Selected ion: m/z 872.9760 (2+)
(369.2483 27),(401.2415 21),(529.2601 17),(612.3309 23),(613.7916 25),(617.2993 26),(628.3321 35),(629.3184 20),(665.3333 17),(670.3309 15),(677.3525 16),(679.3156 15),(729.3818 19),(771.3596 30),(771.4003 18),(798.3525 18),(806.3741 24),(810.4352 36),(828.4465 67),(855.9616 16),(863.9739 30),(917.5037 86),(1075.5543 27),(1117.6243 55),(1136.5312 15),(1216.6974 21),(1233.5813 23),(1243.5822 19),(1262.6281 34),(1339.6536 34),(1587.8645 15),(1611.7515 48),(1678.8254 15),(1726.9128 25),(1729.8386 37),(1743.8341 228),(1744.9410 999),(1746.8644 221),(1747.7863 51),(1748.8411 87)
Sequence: GVEDKVTVPLFEGVQK, 0.85
PTMs: none; Molecular formula: C79H129N19O25; Calculated mass: 1743.9407 Da; Precursor mass error: -1.9 ppm; Backbone bonds with an ion: 4 of 15; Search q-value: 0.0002; Source protein: Thiol:disulfide interchange protein DsbA (dsbA, P0AEG5); Position in protein: 102-117; Cleavage: one end was not made by the enzyme; Order not fixed by the main ion series: G1-K5, P9-K16
Explained peaks:
m/z 1744.9410: p+
m/z 917.5037: y8+
m/z 828.4465: b8+
m/z 1117.6243: y10+
m/z 810.4352: b8-H2O+
m/z 628.3321: b6+
m/z 863.9739: p-H2O++
m/z 1216.6974: y11+
m/z 729.3818: b7+
m/z 529.2601: b5+
m/z 677.3525: b13-H2O++

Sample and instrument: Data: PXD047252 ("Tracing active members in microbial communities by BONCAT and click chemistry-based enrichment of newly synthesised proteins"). The study covers Saccharomyces cerevisiae and Escherichia coli str. K-12 substr. W3110. Recorded for this sample: extract: newly synthesised protein eluate (amino acid-blocked streptavidin beads). The digest was prepared with trypsin. The measurements were made on Bruker Daltonics timsTOF series.